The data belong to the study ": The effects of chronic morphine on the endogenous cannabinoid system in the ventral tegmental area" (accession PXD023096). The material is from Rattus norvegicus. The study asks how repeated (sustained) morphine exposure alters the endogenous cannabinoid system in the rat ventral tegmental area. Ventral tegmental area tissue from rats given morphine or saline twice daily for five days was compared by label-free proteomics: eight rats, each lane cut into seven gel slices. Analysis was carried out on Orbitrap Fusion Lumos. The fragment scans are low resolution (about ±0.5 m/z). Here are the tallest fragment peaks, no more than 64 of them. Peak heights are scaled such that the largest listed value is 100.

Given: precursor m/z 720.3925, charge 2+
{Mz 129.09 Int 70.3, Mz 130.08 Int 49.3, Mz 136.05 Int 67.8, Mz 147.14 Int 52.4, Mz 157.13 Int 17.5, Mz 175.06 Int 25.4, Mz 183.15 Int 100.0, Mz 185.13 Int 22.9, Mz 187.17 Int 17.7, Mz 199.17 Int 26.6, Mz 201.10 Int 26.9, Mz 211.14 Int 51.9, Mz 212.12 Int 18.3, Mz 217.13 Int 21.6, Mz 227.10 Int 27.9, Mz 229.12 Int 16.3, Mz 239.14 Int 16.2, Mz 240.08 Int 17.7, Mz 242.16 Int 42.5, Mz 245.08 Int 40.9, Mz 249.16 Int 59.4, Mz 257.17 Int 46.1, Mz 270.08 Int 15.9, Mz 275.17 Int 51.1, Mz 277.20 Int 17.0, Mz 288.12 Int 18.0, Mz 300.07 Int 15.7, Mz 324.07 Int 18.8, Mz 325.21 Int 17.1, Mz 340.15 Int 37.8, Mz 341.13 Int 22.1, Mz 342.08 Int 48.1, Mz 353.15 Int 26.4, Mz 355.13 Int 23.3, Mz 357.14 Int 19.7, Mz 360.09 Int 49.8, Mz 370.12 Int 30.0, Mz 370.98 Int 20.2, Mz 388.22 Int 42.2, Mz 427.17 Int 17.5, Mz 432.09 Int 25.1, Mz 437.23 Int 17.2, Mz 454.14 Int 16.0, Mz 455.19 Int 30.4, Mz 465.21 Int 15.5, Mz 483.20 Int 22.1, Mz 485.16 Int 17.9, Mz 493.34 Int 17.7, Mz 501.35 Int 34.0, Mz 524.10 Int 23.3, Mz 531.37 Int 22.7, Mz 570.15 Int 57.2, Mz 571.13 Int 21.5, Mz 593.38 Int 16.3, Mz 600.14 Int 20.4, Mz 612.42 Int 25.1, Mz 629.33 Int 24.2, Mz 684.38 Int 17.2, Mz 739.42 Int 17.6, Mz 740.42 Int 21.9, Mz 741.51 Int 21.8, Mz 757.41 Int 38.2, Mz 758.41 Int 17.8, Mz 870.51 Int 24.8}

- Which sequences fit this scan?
  [Ammonia-loss]-QVEDDIQQLLKK, very high, 99%

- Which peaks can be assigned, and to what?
  y1-H2O 129.09
y1 147.14
a2 183.15
b2 211.14
y2-H2O 257.17
y2 275.17
b3 340.15
y3 388.22
a4 427.17
b4-H2O 437.23
b4 455.19
y8++ 493.34
y4 501.35
b5 570.15
b5 isotope 571.13
y5-NH3 612.42
y5 629.33
y6-NH3 740.42
y6 757.41
y6 isotope 758.41
y7 870.51